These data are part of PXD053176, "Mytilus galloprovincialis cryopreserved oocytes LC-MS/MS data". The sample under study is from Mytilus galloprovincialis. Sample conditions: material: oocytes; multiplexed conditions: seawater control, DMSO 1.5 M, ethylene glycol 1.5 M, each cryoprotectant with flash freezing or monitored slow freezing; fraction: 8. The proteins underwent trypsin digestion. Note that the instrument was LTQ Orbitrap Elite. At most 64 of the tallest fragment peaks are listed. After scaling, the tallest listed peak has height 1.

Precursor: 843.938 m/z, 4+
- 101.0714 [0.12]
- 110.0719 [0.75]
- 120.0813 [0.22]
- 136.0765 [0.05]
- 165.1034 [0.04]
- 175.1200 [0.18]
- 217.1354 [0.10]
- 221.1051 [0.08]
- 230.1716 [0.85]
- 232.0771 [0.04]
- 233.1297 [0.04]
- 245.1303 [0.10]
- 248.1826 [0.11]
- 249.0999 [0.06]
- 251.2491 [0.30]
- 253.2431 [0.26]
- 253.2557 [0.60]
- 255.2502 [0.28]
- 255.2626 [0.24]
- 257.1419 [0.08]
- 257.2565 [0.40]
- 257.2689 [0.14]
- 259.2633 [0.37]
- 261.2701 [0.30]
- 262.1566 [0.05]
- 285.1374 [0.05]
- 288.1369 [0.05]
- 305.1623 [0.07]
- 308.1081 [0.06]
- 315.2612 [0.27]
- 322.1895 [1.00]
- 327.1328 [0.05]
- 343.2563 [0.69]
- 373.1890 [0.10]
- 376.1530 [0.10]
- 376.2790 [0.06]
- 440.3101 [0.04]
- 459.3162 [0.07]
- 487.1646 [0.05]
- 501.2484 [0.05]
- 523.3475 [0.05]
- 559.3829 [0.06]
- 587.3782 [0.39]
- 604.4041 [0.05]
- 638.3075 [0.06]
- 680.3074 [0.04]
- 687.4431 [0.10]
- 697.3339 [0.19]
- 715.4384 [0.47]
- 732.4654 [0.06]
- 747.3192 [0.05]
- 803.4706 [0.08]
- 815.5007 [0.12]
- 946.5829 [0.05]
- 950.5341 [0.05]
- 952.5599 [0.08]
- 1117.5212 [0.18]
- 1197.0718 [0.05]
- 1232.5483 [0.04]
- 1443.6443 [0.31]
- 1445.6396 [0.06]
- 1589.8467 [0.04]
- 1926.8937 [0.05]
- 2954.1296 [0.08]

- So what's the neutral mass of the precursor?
  Neutral mass = 4 × (m/z − 1.00728) = 3371.723 Da.

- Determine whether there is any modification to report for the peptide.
  Yes. To report: a TMT 6/10/11-plex tag on the N-terminus, carbamidomethylation on C8, a TMT 6/10/11-plex tag on K12 and carbamidomethylation on C16.

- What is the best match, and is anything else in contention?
  [TMT6plex]-IPFQQHFC[Carbamidomethyl]AITK[TMT6plex]PNDC[Carbamidomethyl]IFPYDFR
Confidence: firm

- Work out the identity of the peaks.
  - 175.1200: y1 +R
- 322.1895: y2 +F
- 697.3339: y5 +PYD
- 1117.5212: y8 +C[Carbamidomethyl]IF
- 1232.5483: y9 +D
- 1443.6443: y11 +PN
- 343.2563: b1 +[TMT6plex]-I
- 440.3101: b2 +P
- 587.3782: b3 +F
- 715.4384: b4 +Q
- 305.1623: y2-NH3
- 680.3074: y5-NH3
- 315.2612: a1
- 559.3829: a3
- 687.4431: a4
- 217.1354: int PF-CO
- 232.0771: int C[Carbamidomethyl]A
- 245.1303: int PF
- 257.1419: int HF-CO
- 285.1374: int HF
- 308.1081: int FC[Carbamidomethyl]
- 327.1328: int PND
- 373.1890: int PFQ
- 376.1530: int PYD
- 459.3162: int TK[TMT6plex]
- 487.1646: int PNDC[Carbamidomethyl]
- 501.2484: int PFQQ
- 638.3075: int PFQQH
- 747.3192: int PNDC[Carbamidomethyl]IF
- 101.0714: imm(Q)
- 110.0719: imm(H)
- 120.0813: imm(F)
- 136.0765: imm(Y)
- 230.1716: tag ion

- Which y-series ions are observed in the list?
  y1, y2, y5, y8, y9 and y11.

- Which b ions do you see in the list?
  b1, b2, b3 and b4.